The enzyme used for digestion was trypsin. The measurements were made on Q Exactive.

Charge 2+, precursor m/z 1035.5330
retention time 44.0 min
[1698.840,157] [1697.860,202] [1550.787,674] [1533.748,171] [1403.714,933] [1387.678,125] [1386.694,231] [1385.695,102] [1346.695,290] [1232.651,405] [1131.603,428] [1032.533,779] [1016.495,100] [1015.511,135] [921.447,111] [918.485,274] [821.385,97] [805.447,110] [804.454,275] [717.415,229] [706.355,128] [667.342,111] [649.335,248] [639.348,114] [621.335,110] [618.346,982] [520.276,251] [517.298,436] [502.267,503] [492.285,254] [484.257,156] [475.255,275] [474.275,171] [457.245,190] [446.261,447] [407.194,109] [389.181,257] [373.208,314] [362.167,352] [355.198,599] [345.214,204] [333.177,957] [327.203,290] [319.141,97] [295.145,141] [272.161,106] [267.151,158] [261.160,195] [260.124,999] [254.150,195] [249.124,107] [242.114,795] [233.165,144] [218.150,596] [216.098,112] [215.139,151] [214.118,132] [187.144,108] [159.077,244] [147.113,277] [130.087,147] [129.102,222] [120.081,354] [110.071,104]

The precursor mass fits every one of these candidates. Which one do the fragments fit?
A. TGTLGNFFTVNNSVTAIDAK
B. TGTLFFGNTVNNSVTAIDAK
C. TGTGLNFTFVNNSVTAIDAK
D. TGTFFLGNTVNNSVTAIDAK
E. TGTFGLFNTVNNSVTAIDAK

B

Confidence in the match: 99%
Peak assignments:
260.124: b3
618.346: y6
333.177: y3
1403.714: y14
242.114: b3-H2O
1032.533: y10
1550.787: y15
355.198: b4-H2O
218.150: y2
502.267: b5-H2O
446.261: y4
517.298: y5
1131.603: y11
1232.651: y12
120.081: Imm-F
373.208: b4
1346.695: y13
147.113: y1
804.454: y8
918.485: y9
492.285: a5
520.276: b5
649.335: b6-H2O
159.077: b2
1386.694: y14-NH3
717.415: y7
129.102: y1-H2O
345.214: a4
1697.860: y16
254.150: internal-GTL-H2O
261.160: internal-LF
1533.748: y15-NH3
267.151: internal-FF-CO
215.139: internal-TL
130.087: y1-NH3
233.165: internal-LF-CO
295.145: internal-FF
1015.511: y10-NH3
214.118: internal-VN
706.355: b7-H2O
639.348: a6
216.098: internal-NT
921.447: b9-H2O
667.342: b6
187.144: internal-TL-CO
272.161: internal-GTL
1385.695: y14-H2O
319.141: internal-FGN
821.385: b8-NH3